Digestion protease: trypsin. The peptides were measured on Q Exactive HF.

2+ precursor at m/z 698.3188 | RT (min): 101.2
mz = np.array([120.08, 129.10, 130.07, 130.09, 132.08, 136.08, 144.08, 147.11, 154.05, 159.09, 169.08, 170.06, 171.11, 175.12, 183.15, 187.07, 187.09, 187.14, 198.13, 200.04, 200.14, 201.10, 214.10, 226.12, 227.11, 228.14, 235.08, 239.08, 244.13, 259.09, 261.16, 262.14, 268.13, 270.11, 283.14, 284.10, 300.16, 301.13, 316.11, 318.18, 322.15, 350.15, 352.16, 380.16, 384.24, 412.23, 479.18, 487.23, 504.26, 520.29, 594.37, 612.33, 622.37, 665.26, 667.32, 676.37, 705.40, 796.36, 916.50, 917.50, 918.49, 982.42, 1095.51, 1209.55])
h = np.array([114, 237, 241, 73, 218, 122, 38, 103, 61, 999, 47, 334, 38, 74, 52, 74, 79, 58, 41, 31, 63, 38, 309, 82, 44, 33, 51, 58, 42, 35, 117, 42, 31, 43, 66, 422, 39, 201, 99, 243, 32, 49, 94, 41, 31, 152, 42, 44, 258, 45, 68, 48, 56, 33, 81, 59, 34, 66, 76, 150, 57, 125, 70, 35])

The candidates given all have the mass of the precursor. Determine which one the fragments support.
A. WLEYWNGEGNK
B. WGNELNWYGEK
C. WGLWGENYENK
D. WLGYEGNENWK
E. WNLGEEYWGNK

It's E: WNLGEEYWGNK. b and y ions matched to peaks: 4 for A, 3 for B, 4 for C, 2 for D and 10 for E.

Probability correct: 99%
Peak annotations: 129.10 (y1-H2O); 130.09 (y1-NH3); 136.08 (immonium Y); 147.11 (y1); 159.09 (immonium W); 171.11 (int. LG); 187.07 (int. GE); 200.14 (int. NL-CO); 228.14 (int. NL); 244.13 (y2-NH3); 259.09 (int. EE); 261.16 (y2); 284.10 (b2-NH3); 300.16 (int. LGE); 301.13 (b2); 316.11 (int. GEE); 318.18 (y3); 322.15 (int. YW-CO); 350.15 (int. YW); 487.23 (y4-NH3); 504.26 (y4); 667.32 (y5); 796.36 (y6); 982.42 (y8); 1095.51 (y9); 1209.55 (y10)